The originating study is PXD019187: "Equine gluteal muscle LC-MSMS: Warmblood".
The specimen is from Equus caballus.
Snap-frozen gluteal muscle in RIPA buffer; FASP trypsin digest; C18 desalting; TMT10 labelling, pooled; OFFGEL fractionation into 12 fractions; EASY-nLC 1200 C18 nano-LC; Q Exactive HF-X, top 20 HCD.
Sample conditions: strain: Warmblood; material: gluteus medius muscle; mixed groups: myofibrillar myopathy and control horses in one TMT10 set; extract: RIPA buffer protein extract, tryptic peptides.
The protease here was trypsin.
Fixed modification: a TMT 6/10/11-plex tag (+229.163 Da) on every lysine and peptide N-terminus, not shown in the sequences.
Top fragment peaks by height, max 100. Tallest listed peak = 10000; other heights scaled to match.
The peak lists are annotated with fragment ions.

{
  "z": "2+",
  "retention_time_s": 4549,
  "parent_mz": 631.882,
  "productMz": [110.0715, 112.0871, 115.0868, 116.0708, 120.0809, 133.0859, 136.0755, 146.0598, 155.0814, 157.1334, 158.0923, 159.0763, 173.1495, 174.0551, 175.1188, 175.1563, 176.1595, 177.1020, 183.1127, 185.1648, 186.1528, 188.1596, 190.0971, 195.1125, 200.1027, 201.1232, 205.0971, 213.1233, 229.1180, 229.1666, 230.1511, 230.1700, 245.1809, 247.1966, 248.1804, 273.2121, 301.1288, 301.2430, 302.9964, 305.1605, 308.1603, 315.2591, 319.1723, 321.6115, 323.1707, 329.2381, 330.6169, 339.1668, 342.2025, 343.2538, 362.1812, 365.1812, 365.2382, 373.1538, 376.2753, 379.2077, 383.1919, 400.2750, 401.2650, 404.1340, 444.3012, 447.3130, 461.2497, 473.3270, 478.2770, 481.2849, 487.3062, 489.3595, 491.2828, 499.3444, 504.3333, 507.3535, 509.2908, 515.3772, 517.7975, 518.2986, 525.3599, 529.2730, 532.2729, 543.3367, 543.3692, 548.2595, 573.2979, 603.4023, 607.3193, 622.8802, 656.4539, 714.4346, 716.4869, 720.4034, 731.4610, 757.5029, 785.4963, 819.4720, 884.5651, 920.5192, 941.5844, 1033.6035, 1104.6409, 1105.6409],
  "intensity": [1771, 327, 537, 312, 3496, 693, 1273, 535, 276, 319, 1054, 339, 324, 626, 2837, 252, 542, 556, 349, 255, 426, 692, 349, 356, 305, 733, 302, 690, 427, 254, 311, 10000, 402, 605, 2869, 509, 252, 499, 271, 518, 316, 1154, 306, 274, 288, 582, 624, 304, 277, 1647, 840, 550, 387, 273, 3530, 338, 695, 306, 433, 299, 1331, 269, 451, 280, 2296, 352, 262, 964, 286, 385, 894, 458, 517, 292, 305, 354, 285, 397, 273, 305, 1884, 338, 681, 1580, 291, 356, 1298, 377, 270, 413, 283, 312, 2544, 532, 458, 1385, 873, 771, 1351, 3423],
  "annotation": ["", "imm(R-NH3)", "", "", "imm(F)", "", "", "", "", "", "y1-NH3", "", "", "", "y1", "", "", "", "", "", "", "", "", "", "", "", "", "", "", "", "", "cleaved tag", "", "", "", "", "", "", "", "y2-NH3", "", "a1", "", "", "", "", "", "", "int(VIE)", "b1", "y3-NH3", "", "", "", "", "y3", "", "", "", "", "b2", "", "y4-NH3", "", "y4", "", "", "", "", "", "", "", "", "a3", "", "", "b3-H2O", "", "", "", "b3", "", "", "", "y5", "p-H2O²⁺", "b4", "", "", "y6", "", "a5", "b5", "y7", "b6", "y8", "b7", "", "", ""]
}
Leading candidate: LTVIEVGFR
Certainty: 99%
Competing matches: none in contention
PTMs: only the fixed ones
Bonds covered: 8 of 8
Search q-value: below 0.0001
Neutral mass: 1261.749 Da